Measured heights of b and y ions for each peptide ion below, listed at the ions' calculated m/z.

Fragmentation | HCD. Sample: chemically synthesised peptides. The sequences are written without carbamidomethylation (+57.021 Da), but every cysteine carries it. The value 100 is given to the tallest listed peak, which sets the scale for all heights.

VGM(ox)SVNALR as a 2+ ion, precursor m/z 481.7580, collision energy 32
mz 659.383 intens 100 [y6]
mz 473.283 intens 53 [y4]
mz 863.440 intens 39 [y8]
mz 572.352 intens 30 [y5]
mz 175.119 intens 16 [y1]
mz 157.097 intens 15 [b2]
mz 359.240 intens 12 [y3]
mz 403.713 intens 10 [y7++]
mz 806.419 intens 10 [y7]
mz 288.203 intens 8 [y2]
mz 304.133 intens 7 [b3]
mz 432.224 intens 4 [y8++]
mz 391.165 intens 3 [b4]
mz 788.397 intens 1 [b8]

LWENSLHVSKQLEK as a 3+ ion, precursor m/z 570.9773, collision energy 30
mz 706.381 intens 100 [y12++]
mz 799.420 intens 55 [y13++]
mz 641.859 intens 20 [y11++]
mz 300.171 intens 19 [b2]
mz 732.425 intens 9 [y6]
mz 831.493 intens 7 [y7]
mz 968.552 intens 7 [y8]
mz 484.780 intens 6 [y8++]
mz 147.113 intens 5 [y1]
mz 584.838 intens 5 [y10++]
mz 276.155 intens 4 [y2]
mz 389.239 intens 3 [y3]
mz 517.298 intens 2 [y4]
mz 541.322 intens 2 [y9++]
mz 645.393 intens 2 [y5]
mz 429.213 intens 1 [b3]

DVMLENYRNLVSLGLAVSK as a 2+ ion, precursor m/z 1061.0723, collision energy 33
mz 234.145 intens 100 [y2]
mz 1347.673 intens 51 [b11]
mz 333.213 intens 50 [y3]
mz 404.250 intens 48 [y4]
mz 802.909 intens 41 [b14++]
mz 574.356 intens 39 [y6]
mz 346.143 intens 35 [b3]
mz 624.806 intens 34 [b10++]
mz 774.472 intens 33 [y8]
mz 717.856 intens 25 [b12++]
mz 674.340 intens 24 [b11++]
mz 215.103 intens 23 [b2]
mz 1248.604 intens 22 [b10]
mz 147.113 intens 20 [y1]
mz 1003.559 intens 19 [y18++]
mz 1434.705 intens 19 [b12]
mz 1604.810 intens 18 [b14]
mz 1547.789 intens 16 [b13]
mz 459.227 intens 14 [b4]
mz 1135.520 intens 14 [b9]
mz 954.025 intens 13 [y17++]
mz 687.440 intens 12 [y7]
mz 517.334 intens 10 [y5]
mz 568.264 intens 10 [b9++]
mz 1021.477 intens 9 [b8]
mz 1788.931 intens 9 [b16]
mz 767.441 intens 8 [y14++]
mz 1717.894 intens 7 [b15]
mz 588.270 intens 6 [b5]
mz 873.540 intens 6 [y9]
mz 888.504 intens 6 [y16++]
mz 1888.000 intens 6 [b17]
mz 859.451 intens 5 [b15++]
mz 1256.769 intens 5 [y12]
mz 1662.917 intens 5 [y15]
mz 865.376 intens 3 [b7]
mz 1533.875 intens 3 [y14]
mz 831.962 intens 2 [y15++]
mz 894.969 intens 2 [b16++]
mz 1100.667 intens 2 [y11]
mz 1419.832 intens 2 [y13]

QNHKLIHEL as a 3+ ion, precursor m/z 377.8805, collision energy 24
mz 500.770 intens 100 [b8++]
mz 132.102 intens 68 [y1]
mz 502.288 intens 55 [y8++]
mz 398.203 intens 45 [y3]
mz 511.287 intens 42 [y4]
mz 624.372 intens 42 [y5]
mz 436.248 intens 39 [b7++]
mz 445.266 intens 39 [y7++]
mz 376.737 intens 32 [y6++]
mz 261.145 intens 13 [y2]
mz 380.168 intens 10 [b3]
mz 752.466 intens 10 [y6]
mz 243.109 intens 6 [b2]
mz 312.689 intens 6 [y5++]
mz 508.263 intens 6 [b4]

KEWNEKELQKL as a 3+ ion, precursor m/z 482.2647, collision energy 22
mz 658.846 intens 100 [y10++]
mz 657.346 intens 77 [b10++]
mz 593.299 intens 37 [b9++]
mz 132.102 intens 34 [y1]
mz 594.325 intens 30 [y9++]
mz 630.382 intens 24 [y5]
mz 260.197 intens 16 [y2]
mz 529.269 intens 16 [b8++]
mz 472.727 intens 12 [b7++]
mz 687.310 intens 12 [b5]
mz 501.340 intens 9 [y4]
mz 815.405 intens 9 [b6]
mz 379.742 intens 7 [y6++]
mz 444.224 intens 5 [b3]

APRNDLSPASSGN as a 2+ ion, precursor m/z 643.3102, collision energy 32
mz 754.384 intens 100 [b7]
mz 532.236 intens 49 [y6]
mz 922.474 intens 45 [b9]
mz 133.061 intens 39 [y1]
mz 190.082 intens 24 [y2]
mz 667.352 intens 22 [b6]
mz 554.268 intens 20 [b5]
mz 1009.506 intens 20 [b10]
mz 277.114 intens 17 [y3]
mz 364.146 intens 16 [y4]
mz 426.222 intens 15 [b8++]
mz 1096.538 intens 13 [b11]
mz 169.097 intens 12 [b2]
mz 1153.560 intens 11 [b12]
mz 619.268 intens 10 [y7]

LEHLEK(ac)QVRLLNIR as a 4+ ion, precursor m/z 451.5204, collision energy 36
mz 712.441 intens 100 [y11++]
mz 655.899 intens 65 [y10++]
mz 380.193 intens 38 [b3]
mz 506.325 intens 37 [y8++]
mz 591.378 intens 37 [y9++]
mz 442.295 intens 32 [y7++]
mz 175.119 intens 28 [y1]
mz 520.983 intens 20 [y12+++]
mz 402.246 intens 17 [y3]
mz 628.414 intens 17 [y5]
mz 515.330 intens 13 [y4]
mz 392.761 intens 8 [y6++]
mz 288.203 intens 7 [y2]
mz 493.277 intens 7 [b4]
mz 622.320 intens 7 [b5]
mz 588.330 intens 5 [b9++]
mz 243.134 intens 4 [b2]
mz 780.970 intens 1 [y12++]
mz 792.425 intens 1 [b6]

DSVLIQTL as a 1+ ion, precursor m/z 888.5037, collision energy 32
mz 302.135 intens 100 [b3]
mz 415.219 intens 83 [b4]
mz 528.303 intens 12 [b5]
mz 132.102 intens 10 [y1]
mz 361.208 intens 8 [y3]
mz 203.066 intens 5 [b2]
mz 233.150 intens 3 [y2]
mz 474.292 intens 2 [y4]
mz 757.409 intens 2 [b7]
mz 656.361 intens 1 [b6]

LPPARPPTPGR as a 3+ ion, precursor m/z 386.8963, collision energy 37
mz 474.772 intens 100 [y9++]
mz 624.346 intens 47 [y6]
mz 175.119 intens 21 [y1]
mz 329.193 intens 10 [y3]
mz 426.246 intens 8 [y8++]
mz 523.299 intens 8 [y10++]
mz 527.294 intens 8 [y5]
mz 312.677 intens 6 [y6++]
mz 211.144 intens 5 [b2]
mz 390.727 intens 3 [y7++]
mz 264.150 intens 2 [y5++]
mz 430.241 intens 2 [y4]
mz 232.140 intens 1 [y2]